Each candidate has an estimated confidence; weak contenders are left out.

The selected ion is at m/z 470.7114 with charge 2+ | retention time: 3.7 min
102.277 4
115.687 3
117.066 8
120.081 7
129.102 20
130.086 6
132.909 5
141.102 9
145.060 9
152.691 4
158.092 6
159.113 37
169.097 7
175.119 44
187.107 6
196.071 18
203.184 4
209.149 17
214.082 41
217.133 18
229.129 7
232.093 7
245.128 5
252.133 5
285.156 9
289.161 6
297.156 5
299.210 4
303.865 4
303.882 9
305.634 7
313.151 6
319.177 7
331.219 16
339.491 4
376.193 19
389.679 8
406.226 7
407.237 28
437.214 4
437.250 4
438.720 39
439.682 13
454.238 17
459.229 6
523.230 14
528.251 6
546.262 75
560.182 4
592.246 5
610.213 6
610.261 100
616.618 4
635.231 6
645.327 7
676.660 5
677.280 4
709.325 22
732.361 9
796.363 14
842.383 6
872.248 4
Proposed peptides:
1. GSSVSM(ox)SGGR, secure
Formula: C34H61N13O16S | Monoisotopic mass: 939.4080 Da | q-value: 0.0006
Peak annotations: 175.119 is y1, 289.161 is y3, 376.193 is y4, 523.230 is y5, 610.261 is y6, 305.634 is y6^2, 709.325 is y7, 796.363 is y8, 145.060 is b2, 232.093 is b3, 158.092 is y1-NH3, 459.229 is y5-CH4SO, 546.262 is y6-CH4SO, 592.246 is y6-H2O, 645.327 is y7-CH4SO, 732.361 is y8-CH4SO, 389.679 is y8-H2O^2, 214.082 is b3-H2O, 313.151 is b4-H2O, 117.066 is a2

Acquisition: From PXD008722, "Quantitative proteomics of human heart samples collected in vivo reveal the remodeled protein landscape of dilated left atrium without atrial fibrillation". The sample was taken from Homo sapiens. The protein sample was treated with trypsin for digestion. Tandem mass spectra were obtained on Q Exactive by means of HCD fragmentation.